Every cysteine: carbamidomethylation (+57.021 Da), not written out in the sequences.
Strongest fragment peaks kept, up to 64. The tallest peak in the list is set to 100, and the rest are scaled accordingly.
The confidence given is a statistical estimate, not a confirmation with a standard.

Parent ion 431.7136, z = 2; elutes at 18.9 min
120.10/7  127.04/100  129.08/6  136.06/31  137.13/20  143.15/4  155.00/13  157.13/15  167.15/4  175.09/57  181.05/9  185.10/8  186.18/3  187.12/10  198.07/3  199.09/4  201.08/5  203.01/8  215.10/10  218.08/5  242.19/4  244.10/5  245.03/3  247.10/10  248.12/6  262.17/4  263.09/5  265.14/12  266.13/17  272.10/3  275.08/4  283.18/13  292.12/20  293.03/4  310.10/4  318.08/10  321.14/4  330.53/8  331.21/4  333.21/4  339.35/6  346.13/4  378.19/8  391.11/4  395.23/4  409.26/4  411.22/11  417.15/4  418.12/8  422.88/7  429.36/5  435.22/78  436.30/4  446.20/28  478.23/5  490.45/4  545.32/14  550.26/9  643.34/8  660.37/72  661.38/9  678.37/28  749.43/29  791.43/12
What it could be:
* AMDVYQK(+8): 0.99
Mods: a heavy SILAC label on K7; Error: -2.2 ppm; Bond coverage: 6 of 6; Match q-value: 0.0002; From protein: Stress-induced-phosphoprotein 1 (STIP1, P31948); Residues: 447-453; Neutral mass: 861.413 Da
What each peak is: 660.37: y5; 175.09: a2; 136.06: imm. Y; 446.20: y3; 266.13: y2-NH3; 545.32: y4; 283.18: y2; 155.00: y1; 265.14: y2-H2O; 791.43: y6; 318.08: b3; 661.38: y5 M+1; 203.01: b2; 185.10: b2-H2O; 643.34: y5-NH3; 417.15: b4

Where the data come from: Organism(s): Homo sapiens. Digestion enzyme: trypsin. The measurements used Orbitrap Ascend as the mass spectrometer and HCD for fragmentation. Fragment tolerance: 0.5 m/z.